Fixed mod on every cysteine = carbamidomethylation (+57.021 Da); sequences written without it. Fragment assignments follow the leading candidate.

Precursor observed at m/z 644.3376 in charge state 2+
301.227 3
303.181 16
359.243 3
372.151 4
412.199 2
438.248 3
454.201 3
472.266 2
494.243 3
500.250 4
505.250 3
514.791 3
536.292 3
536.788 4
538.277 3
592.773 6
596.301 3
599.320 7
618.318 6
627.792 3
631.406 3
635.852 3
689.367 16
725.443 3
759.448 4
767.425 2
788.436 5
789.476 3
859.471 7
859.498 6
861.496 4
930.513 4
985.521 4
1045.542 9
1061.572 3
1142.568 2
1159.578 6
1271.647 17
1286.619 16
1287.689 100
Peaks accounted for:
689.367	y6
303.181	y2
1045.542	y10
599.320	b6
859.471	y8
1159.578	y11
618.318	y5
788.436	y7
985.521	b10
500.250	b5
930.513	y9
505.250	y4
1142.568	y11-NH3
Putative IDs:
  KNDAAVALSDQR (firm)
Elemental formula: C52H90N18O20
Precursor mass error: +2.1 ppm
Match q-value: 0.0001
Precursor neutral mass: 1286.661 Da
Order not fixed by the main ion series: S9-D10, Q11-R12

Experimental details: The biological material was derived from Arabidopsis thaliana. Conditions of this sample: material: seedlings; time: 10 days; extract: anti-GFP immunoprecipitation. The digestion used trypsin. MS instrument: timsTOF Pro | fragmentation: CID.